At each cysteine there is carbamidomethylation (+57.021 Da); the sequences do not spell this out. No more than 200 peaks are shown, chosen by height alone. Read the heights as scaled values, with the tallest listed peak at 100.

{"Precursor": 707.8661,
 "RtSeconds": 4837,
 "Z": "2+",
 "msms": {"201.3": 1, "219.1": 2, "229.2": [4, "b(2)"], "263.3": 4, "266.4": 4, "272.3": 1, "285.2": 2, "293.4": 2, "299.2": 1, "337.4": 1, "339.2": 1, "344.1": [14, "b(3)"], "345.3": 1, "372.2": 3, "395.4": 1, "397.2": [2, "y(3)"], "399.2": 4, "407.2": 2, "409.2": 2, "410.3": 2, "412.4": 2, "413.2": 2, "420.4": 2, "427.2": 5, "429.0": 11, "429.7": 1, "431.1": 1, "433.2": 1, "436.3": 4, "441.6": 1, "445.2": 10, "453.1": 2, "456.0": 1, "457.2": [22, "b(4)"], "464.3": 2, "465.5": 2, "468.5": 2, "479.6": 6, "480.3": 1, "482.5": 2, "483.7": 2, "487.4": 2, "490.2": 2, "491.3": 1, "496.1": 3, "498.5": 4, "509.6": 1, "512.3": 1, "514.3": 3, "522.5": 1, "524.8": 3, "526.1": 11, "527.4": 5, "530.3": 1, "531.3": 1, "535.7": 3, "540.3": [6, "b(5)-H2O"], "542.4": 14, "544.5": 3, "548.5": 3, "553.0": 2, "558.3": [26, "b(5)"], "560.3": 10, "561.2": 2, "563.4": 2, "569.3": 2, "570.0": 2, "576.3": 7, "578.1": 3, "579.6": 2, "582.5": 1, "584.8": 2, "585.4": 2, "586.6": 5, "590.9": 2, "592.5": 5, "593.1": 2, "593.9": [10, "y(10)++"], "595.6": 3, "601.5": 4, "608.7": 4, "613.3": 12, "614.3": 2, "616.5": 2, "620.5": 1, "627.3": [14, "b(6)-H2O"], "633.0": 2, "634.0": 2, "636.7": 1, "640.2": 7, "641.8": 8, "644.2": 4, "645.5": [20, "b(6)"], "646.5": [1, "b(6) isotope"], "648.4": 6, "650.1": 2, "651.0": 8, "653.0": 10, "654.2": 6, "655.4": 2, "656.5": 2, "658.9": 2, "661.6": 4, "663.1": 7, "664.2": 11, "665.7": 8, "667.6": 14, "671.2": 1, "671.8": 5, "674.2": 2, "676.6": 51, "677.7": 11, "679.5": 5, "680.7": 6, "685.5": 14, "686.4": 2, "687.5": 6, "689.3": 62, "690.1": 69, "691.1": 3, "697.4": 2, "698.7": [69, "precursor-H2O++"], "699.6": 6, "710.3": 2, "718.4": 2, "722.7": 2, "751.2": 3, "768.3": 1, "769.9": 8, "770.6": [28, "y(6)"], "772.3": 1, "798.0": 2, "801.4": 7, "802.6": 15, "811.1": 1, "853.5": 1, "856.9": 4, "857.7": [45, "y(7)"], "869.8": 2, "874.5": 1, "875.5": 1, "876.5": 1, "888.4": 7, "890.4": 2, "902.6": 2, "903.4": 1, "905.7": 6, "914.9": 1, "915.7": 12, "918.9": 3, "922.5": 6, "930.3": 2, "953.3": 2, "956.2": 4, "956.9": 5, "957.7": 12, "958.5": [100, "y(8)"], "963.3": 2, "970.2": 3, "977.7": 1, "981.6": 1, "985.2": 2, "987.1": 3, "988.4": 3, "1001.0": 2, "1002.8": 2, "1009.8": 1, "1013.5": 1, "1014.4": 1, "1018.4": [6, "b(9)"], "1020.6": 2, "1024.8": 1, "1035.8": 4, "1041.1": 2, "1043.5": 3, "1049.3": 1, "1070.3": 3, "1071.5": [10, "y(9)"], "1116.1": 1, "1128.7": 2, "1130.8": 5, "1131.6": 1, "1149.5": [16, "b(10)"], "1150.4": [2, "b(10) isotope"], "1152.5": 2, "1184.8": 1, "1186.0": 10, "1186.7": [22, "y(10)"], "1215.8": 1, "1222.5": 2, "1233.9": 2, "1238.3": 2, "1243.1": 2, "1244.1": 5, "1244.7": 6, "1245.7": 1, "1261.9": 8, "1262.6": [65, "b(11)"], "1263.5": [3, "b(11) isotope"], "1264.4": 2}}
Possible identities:
1. DIDITSPEFMIK[+6.0201] - very high
Elemental formula: C57[13C]6H101N13O21S | Explained intensity: 38% | Bond coverage: 8 of 11 | Order taken from the database: D1-I2, P7-F9

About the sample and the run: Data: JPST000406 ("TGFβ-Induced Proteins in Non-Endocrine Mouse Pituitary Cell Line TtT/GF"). The sample was prepared from Mus musculus. Recorded for this sample: strain: TtT/GF; material: cultured cells; silac mix: vehicle (light) and SB431542 TGFβ receptor I inhibitor (heavy); fraction: fraction 1. Digest: trypsin. Instrument of acquisition: LTQ Orbitrap. The fragment scans are low resolution (about ±0.5 m/z).